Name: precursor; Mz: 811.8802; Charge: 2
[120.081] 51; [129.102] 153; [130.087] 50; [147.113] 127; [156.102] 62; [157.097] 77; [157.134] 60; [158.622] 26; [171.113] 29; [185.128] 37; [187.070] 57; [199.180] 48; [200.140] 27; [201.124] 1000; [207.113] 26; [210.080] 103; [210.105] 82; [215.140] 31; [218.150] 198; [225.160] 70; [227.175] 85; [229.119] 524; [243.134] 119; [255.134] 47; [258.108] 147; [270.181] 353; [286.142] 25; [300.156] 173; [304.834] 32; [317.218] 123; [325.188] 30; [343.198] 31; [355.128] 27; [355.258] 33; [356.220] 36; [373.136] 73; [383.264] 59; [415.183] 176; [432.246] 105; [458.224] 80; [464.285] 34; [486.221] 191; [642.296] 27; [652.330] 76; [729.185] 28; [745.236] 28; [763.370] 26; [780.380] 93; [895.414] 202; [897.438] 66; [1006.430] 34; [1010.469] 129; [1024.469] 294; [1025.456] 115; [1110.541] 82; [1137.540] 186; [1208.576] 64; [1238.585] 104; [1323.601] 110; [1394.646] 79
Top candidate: DIADAIEDQGYDVAK [99%]
Modified residues: none
Cleavages seen: 12 of 14
Measured neutral mass: 1621.746 Da
Order not fixed by the main ion series: D1-I2, G10-Y11
Fragment ions: 147.11 is y1; 218.15 is y2; 317.22 is y3; 432.25 is y4; 652.33 is y6; 780.38 is y7; 895.41 is y8; 1024.47 is y9; 1137.54 is y10; 1208.58 is y11; 1323.60 is y12; 1394.65 is y13; 229.12 is b2; 300.16 is b3; 415.18 is b4; 486.22 is b5; 129.10 is y1-H2O; 130.09 is y1-NH3; 200.14 is y2-H2O; 763.37 is y7-NH3; 201.12 is a2; 458.22 is a5; 157.13 is internal IA-CO; 171.11 is internal VA; 185.13 is internal IA; 187.07 is internal AD; 215.14 is internal IE-CO; 243.13 is internal IE; 258.11 is internal ADA; 286.14 is internal DVA; 355.13 is internal EDQ-H2O; 373.14 is internal EDQ

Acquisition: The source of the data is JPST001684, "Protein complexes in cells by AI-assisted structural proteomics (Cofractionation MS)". The material is from Bacillus subtilis subsp. subtilis str. 168. Sample details: strain: 168. Digestion of the proteins employed trypsin. MS/MS acquired on Q Exactive.